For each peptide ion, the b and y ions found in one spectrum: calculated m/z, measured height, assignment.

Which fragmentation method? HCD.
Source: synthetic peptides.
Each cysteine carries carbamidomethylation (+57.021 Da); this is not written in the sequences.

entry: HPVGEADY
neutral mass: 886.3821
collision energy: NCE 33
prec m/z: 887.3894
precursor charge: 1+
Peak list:
'750.330' '54' <y7+>; '706.315' '29' <b7+>; '653.278' '11' <y6+>; '591.289' '10' <b6+>;
'554.209' '7' <y5+>; '520.251' '8' <b5+>; '368.145' '5' <y3+>; '334.187' '17' <b3+>;
'297.108' '10' <y2+>; '235.119' '100' <b2+>; '182.081' '7' <y1+>

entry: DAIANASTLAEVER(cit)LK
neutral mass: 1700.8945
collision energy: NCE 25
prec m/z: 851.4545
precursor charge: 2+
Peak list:
'1555.796' '2' <b15+>; '1442.712' '2' <b14+>; '1402.754' '41' <y13+>; '1331.717' '54' <y12+>;
'1285.627' '3' <b13+>; '1217.674' '41' <y11+>; '1156.584' '7' <b12+>; '1146.636' '100' <y10+>;
'1059.604' '47' <y9+>; '1057.516' '7' <b11+>; '958.557' '43' <y8+>; '928.473' '10' <b10+>;
'857.436' '13' <b9+>; '845.473' '88' <y7+>; '774.436' '40' <y6+>; '758.422' '11' <y14++>;
'744.352' '8' <b8+>; '701.880' '17' <y13++>; '666.362' '3' <y12++>; '645.393' '28' <y5+>;
'643.305' '12' <b7+>; '556.273' '67' <b6+>; '546.325' '35' <y4+>; '485.235' '22' <b5+>;
'417.282' '20' <y3+>; '371.193' '50' <b4+>; '300.155' '99' <b3+>; '260.197' '16' <y2+>;
'187.071' '20' <b2+>; '147.113' '16' <y1+>

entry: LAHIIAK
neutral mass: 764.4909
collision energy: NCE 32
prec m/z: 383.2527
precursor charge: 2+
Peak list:
'652.414' '28' <y6+>; '581.377' '34' <y5+>; '444.318' '28' <y4+>; '435.271' '46' <b4+>;
'331.234' '21' <y3+>; '326.711' '40' <y6++>; '322.187' '100' <b3+>; '291.192' '63' <y5++>;
'218.150' '47' <y2+>; '147.113' '60' <y1+>

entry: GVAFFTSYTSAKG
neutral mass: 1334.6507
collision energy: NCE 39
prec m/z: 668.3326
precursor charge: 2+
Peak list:
'1179.568' '2' <y11+>; '1108.531' '3' <y10+>; '961.463' '13' <y9+>; '814.394' '17' <y8+>;
'713.346' '13' <y7+>; '626.314' '8' <y6+>; '463.251' '21' <y5+>; '375.203' '3' <b4+>;
'362.203' '22' <y4+>; '275.171' '13' <y3+>; '228.134' '67' <b3+>; '204.134' '31' <y2+>;
'157.097' '100' <b2+>

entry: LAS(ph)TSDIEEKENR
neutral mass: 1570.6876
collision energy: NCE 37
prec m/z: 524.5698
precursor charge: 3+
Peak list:
'1119.528' '20' <y9+>; '1032.496' '29' <y8+>; '917.469' '38' <y7+>; '804.385' '100' <y6+>;
'675.342' '63' <y5+>; '610.791' '6' <y10++>; '560.267' '26' <y9++>; '546.299' '45' <y4+>;
'516.751' '11' <y8++>; '459.238' '25' <y7++>; '418.204' '37' <y3+>; '402.696' '3' <y6++>;
'352.127' '4' <b3+>; '338.175' '7' <y5++>; '289.162' '42' <y2+>; '185.128' '21' <b2+>;
'175.119' '33' <y1+>

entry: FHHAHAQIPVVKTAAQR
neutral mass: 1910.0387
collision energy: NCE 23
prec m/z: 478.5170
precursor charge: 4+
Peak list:
'969.584' '4' <y9+>; '942.469' '7' <b8+>; '829.385' '1' <b7+>; '773.463' '4' <y7+>;
'709.915' '4' <y13++>; '683.381' '2' <b12++>; '674.394' '10' <y6+>; '641.385' '11' <y12++>;
'630.290' '5' <b5+>; '619.333' '18' <b11++>; '605.867' '6' <y11++>; '588.664' '13' <y16+++>;
'569.799' '29' <b10++>; '546.299' '39' <y5+>; '542.978' '100' <y15+++>; '541.838' '10' <y10++>;
'536.963' '6' <b15+++>; '520.265' '10' <b9++>; '497.291' '10' <y14+++>; '489.605' '7' <b13+++>;
'485.296' '42' <y9++>; '473.612' '4' <y13+++>; '471.738' '31' <b8++>; '445.252' '18' <y4+>;
'422.194' '2' <b3+>; '415.196' '18' <b7++>; '387.235' '2' <y7++>; '374.215' '12' <y3+>;
'351.167' '6' <b6++>; '337.701' '7' <y6++>; '323.866' '5' <y9+++>; '315.648' '8' <b5++>;
'285.135' '37' <b2+>; '273.653' '8' <y5++>; '175.119' '4' <y1+>

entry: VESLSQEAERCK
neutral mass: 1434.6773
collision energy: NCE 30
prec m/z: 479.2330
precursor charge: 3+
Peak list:
'1120.542' '1' <y9+>; '1007.457' '27' <y8+>; '920.425' '10' <y7+>; '792.367' '23' <y6+>;
'668.812' '49' <y11++>; '663.324' '20' <y5+>; '604.290' '100' <y10++>; '592.287' '8' <y4+>;
'560.774' '16' <y9++>; '504.232' '47' <y8++>; '463.245' '7' <y3+>; '460.716' '7' <y7++>;
'332.166' '1' <y5++>; '316.150' '3' <b3+>; '307.143' '3' <y2+>; '229.118' '25' <b2+>;
'147.113' '3' <y1+>

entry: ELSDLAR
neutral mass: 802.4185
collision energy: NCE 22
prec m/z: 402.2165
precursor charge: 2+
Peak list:
'674.383' '3' <y6+>; '561.299' '100' <y5+>; '474.267' '30' <y4+>; '359.240' '40' <y3+>;
'337.695' '2' <y6++>; '281.153' '28' <y5++>; '246.156' '38' <y2+>; '243.134' '12' <b2+>;
'175.119' '14' <y1+>